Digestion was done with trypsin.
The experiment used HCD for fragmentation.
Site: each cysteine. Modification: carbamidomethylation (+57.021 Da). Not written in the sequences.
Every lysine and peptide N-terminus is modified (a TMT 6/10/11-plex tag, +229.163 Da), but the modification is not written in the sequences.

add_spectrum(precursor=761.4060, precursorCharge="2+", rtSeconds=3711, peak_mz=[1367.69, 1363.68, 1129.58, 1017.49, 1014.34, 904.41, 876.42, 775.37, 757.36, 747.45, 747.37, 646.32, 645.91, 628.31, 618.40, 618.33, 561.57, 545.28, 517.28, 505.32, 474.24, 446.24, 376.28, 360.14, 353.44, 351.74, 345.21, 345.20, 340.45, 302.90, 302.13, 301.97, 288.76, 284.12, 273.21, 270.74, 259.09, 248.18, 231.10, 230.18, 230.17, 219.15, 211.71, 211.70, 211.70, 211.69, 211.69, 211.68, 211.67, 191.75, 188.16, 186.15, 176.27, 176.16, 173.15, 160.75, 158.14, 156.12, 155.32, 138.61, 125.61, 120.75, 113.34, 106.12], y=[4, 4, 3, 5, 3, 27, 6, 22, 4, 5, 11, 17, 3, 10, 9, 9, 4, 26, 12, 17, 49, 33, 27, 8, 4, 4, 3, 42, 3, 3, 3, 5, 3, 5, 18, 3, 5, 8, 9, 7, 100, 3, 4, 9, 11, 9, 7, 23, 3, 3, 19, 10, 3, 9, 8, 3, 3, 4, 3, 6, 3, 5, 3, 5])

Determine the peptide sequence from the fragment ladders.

Precursor at m/z 761.4060 and 2+, hence neutral mass 1520.797 Da.

Beginning at water plus a proton (19.018), read the y ions from the C-terminus:
y1 376.28: +357.26 = K(+229.16)
y2 505.32: +129.04 = E
y3 618.40: +113.08 = L/I
y4 747.45: +129.05 = E
From the final y ion to the whole peptide (MH+): 774.35 = unidentified residues

b ions, from the N-terminus, starting at a proton (1.007):
b1 345.20: +344.19 = D with the terminal +229.16
b2 474.24: +129.04 = E
b3 545.28: +71.04 = A
b4 646.32: +101.04 = T
b5 775.37: +129.05 = E
b6 904.41: +129.04 = E
b7 1017.49: +113.08 = L/I
Between the last b ion and the whole peptide (MH+ - H2O): 486.30 = possibly E + K(+229.16)

Match = DEATEEIEK, mass (calc.) = 1520.798 Da. Telling L from I takes more than these masses.

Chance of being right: 99%
Ions assigned:
230.17 → whole tag
231.10 → internal TE
259.09 → internal EE
284.12 → internal EAT-H2O
302.13 → internal EAT
345.20 → b1
360.14 → internal TEE
376.28 → y1
446.24 → a2
474.24 → b2
505.32 → y2
517.28 → a3
545.28 → b3
618.33 → a4
618.40 → y3
628.31 → b4-H2O
646.32 → b4
747.37 → a5
747.45 → y4
757.36 → b5-H2O
775.37 → b5
876.42 → a6
904.41 → b6
1017.49 → b7